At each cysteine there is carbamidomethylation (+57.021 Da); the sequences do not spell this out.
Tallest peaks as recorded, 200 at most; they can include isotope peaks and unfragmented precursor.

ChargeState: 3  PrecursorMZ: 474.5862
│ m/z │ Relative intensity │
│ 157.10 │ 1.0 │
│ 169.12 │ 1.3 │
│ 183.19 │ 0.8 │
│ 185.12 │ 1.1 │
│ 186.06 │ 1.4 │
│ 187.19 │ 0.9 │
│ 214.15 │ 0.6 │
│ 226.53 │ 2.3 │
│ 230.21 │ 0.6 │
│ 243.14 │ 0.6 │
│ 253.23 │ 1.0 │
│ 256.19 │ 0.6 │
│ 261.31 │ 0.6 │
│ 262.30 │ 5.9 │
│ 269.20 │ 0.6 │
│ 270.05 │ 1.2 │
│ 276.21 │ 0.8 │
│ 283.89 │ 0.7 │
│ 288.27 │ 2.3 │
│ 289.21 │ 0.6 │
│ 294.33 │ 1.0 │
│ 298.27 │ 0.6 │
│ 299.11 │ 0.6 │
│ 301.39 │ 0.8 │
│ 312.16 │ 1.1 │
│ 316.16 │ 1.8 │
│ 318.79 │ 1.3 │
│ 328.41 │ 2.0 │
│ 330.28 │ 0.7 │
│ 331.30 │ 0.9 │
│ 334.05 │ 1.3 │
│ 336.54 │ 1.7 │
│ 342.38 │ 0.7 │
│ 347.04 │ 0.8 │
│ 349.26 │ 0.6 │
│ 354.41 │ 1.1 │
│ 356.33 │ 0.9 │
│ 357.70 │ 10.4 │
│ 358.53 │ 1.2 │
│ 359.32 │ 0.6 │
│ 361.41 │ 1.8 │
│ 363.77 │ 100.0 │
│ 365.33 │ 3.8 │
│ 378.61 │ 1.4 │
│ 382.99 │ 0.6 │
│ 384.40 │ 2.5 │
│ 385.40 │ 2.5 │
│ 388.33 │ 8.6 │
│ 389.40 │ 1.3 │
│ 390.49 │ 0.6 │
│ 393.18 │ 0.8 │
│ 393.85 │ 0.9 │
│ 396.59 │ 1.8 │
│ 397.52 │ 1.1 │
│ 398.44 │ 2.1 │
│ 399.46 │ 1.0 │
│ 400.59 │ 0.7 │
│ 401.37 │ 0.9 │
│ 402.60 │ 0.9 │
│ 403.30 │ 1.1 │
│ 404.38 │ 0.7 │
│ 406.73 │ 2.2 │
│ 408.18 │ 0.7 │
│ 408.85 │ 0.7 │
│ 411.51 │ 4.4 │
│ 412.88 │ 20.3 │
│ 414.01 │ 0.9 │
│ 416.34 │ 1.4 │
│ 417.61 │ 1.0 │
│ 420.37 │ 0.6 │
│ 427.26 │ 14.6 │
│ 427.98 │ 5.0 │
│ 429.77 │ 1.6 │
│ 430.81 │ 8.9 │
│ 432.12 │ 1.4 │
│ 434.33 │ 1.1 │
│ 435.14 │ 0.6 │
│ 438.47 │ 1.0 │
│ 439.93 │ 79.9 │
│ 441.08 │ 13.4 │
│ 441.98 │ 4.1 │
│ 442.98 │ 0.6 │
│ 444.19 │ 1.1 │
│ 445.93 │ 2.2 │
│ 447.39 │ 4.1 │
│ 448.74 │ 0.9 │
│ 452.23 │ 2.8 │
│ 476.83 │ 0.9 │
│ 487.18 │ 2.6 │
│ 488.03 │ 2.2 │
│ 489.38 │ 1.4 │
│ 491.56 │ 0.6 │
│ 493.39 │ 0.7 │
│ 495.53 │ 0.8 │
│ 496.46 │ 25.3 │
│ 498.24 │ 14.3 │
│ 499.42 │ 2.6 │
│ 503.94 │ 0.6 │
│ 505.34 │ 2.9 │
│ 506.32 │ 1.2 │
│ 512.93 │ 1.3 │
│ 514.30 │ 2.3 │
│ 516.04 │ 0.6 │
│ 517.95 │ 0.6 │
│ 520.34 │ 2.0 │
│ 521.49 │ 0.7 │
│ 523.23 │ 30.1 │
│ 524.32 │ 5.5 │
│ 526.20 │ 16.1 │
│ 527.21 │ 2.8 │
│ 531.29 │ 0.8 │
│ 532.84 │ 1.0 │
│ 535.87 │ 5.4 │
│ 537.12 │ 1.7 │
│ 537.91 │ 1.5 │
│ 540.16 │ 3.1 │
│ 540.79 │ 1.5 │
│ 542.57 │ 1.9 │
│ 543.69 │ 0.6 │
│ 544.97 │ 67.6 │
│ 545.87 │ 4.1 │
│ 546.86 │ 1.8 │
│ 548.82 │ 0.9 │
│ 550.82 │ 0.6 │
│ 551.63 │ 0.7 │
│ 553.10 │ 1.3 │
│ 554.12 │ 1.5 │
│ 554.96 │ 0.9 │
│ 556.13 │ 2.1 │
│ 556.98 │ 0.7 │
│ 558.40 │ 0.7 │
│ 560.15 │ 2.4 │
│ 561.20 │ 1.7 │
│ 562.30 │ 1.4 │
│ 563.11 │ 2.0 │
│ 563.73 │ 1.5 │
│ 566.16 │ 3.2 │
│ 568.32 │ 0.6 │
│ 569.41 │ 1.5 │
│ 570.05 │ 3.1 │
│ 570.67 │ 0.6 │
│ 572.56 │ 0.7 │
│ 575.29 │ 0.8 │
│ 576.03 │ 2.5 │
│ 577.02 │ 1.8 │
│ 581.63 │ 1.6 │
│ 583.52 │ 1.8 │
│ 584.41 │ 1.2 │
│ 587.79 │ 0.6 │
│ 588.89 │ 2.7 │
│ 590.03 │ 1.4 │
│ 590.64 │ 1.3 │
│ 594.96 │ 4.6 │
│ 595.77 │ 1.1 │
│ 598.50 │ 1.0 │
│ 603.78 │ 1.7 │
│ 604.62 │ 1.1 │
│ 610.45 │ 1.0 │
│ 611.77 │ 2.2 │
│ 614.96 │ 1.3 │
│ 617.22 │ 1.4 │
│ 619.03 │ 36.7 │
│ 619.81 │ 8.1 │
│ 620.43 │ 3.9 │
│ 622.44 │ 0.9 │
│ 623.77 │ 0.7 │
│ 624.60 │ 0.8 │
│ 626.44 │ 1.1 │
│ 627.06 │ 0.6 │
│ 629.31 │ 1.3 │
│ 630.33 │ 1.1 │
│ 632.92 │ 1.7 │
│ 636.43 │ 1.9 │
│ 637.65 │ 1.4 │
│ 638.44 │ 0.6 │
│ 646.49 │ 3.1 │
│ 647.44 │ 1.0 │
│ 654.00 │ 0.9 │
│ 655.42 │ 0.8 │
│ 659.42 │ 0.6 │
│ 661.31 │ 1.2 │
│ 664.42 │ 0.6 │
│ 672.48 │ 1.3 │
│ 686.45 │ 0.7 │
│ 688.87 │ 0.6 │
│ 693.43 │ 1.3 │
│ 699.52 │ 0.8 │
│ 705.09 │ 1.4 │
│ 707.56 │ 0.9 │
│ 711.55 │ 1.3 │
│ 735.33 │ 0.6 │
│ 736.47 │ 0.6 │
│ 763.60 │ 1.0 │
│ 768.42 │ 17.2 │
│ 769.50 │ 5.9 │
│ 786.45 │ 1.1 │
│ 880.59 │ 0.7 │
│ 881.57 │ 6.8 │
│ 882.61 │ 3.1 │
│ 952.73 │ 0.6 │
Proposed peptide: EGFPIGKGLASAM[Oxidation]K (high)
Mods: oxidation on M13 | Calculated monoisotopic mass: 1420.7384 Da | Share of listed intensity explained: 54% | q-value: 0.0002
Matched peaks:
| m/z | ion |
|---|---|
| 357.70 | y11-H2O^3+ |
| 363.77 | y11^3+ |
| 411.51 | y8^2+ |
| 412.88 | y12^3+ |
| 430.81 | y9-H2O^2+ |
| 439.93 | y9^2+ |
| 452.23 | y4 |
| 496.46 | y10^2+ |
| 505.34 | y5-H2O |
| 506.32 | y5-H2O 13C |
| 523.23 | y5 |
| 524.32 | y5 13C |
| 526.20 | b5-H2O |
| 527.21 | b5-H2O 13C |
| 544.97 | y11^2+ |
| 768.42 | b8-H2O |
| 769.50 | b8-H2O 13C |

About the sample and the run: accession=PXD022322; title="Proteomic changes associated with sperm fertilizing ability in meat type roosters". Sampled organism(s): Gallus gallus. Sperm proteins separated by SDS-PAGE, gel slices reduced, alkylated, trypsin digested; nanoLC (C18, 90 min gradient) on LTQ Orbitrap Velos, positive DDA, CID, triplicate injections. Experimental condition: material: spermatozoa. Protein cleavage by trypsin. What were the spectra measured on? LTQ Orbitrap Velos. MS2 resolution: low (0.5 m/z tolerance).